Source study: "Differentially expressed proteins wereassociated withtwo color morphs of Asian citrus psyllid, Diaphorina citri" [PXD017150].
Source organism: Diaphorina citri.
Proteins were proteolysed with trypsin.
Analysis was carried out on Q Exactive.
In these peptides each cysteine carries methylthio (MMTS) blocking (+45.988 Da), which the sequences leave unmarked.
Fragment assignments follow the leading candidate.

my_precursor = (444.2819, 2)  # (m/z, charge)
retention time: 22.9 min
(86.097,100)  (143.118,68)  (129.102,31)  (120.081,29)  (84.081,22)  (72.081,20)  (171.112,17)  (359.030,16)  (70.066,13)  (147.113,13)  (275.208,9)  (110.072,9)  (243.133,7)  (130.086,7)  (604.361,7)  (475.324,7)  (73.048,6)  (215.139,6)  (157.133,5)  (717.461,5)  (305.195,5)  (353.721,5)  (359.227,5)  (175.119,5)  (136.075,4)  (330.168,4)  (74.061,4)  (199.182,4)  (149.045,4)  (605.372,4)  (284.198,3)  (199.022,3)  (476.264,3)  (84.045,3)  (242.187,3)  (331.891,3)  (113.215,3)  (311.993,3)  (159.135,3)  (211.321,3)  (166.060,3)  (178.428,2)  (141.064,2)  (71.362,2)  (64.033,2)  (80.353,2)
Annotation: 86.097 = imm L/I, 143.118 = a(2), 129.102 = y(1)-H2O, 84.081 = imm K-NH3, 171.112 = b(2), 147.113 = y(1), 275.208 = y(2), 243.133 = int. LE, 130.086 = y(1)-NH3, 604.361 = y(5), 475.324 = y(4), 215.139 = int. LE-CO, 717.461 = y(6), 359.227 = y(6)(2+), 330.168 = int. LES, 284.198 = b(3), 84.045 = imm E-H2O, 242.187 = int. IK
Likeliest peptide: GLLESIKK
Posterior probability: 98%
Molecular formula: C40H74N10O12
Backbone bonds with an ion: 5 of 7
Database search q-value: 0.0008
Protein match: ATP synthase subunit alpha, mitochondrial-like (LOC108253615, A0A3Q0JCM3)
Protein positions: 514-521
Protein's organism: Diaphorina citri
Observed mass: 886.549 Da
Order taken from the database: G1-L2, S5-I6